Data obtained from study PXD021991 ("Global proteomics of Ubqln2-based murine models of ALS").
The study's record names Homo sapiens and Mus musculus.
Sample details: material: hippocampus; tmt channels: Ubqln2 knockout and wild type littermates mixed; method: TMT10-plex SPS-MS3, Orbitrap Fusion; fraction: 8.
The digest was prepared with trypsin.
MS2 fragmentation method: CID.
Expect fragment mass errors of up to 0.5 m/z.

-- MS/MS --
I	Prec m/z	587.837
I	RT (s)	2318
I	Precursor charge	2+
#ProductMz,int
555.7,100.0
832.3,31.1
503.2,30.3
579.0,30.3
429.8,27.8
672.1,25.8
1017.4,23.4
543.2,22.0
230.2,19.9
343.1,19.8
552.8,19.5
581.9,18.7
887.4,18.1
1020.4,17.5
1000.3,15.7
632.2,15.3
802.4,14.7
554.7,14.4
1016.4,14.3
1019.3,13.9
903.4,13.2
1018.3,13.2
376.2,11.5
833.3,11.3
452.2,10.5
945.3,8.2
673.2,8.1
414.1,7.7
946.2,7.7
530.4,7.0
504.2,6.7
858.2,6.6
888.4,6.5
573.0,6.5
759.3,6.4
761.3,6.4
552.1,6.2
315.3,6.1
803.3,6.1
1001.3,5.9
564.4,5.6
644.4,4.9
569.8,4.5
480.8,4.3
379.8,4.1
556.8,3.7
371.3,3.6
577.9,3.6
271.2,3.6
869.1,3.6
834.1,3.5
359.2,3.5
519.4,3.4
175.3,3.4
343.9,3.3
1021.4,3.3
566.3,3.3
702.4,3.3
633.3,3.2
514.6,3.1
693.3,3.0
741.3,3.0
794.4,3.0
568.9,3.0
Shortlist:
  [TMT6plex]-LAEESGLAR	confident
Mods: a TMT 6/10/11-plex tag on the N-terminus
Elemental formula: C47[13C]4H88N13[15N]O17
Monoisotopic mass: 1173.6556 Da
Explained intensity: 34%
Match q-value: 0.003
Protein's organism: Mus musculus
Peak labels:
- y3, 359.2
- y5, 503.2
- y6, 632.2
- y7, 761.3
- y8, 832.3
- b1, 343.1
- b2, 414.1
- b3, 543.2
- b4, 672.1
- b5, 759.3
- b8, 1000.3
- b5-H2O, 741.3
- prec-H2O++, 579.0
- y5 isotope, 504.2
- y6 isotope, 633.3
- b4 isotope, 673.2
- y8 isotope, 833.3
- b8 isotope, 1001.3